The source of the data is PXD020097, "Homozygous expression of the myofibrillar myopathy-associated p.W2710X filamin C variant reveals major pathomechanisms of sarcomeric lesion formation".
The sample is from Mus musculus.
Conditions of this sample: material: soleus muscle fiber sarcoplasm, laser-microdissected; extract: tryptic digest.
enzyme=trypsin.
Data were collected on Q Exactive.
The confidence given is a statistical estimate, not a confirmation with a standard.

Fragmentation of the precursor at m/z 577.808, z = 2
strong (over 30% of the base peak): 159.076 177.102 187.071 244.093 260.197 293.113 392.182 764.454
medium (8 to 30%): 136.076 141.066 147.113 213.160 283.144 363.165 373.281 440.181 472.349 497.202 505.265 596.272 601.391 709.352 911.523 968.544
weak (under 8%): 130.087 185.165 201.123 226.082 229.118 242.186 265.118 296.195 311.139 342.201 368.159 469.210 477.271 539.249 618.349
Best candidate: DAGFYEVILK
How sure: 99%
Formula: C55H83N11O16
Monoisotopic mass: 1153.6019 Da
Intensity explained: 86%
Bonds covered: 8 of 9
Protein match: Myomesin-1 (Myom1, Q62234)
Location: 1404-1413
Taxon: Mus musculus
Order not shown by the fragments: D1-A2
Ions assigned:
147.11 y1
260.20 y2
373.28 y3
472.35 y4
601.39 y5
764.45 y6
911.52 y7
968.54 y8
187.07 b2
244.09 b3
130.09 y1-NH3
242.19 y2-H2O
226.08 b3-H2O
159.08 a2
185.17 int. VI-CO
201.12 int. EV-CO
213.16 int. VI
229.12 int. EV
265.12 int. YE-CO
283.14 int. FY-CO
293.11 int. YE
311.14 int. FY
342.20 int. EVI
368.16 int. GFY
392.18 int. YEV
440.18 int. FYE
497.20 int. GFYE
505.27 int. YEVI
539.25 int. FYEV
136.08 imm(Y)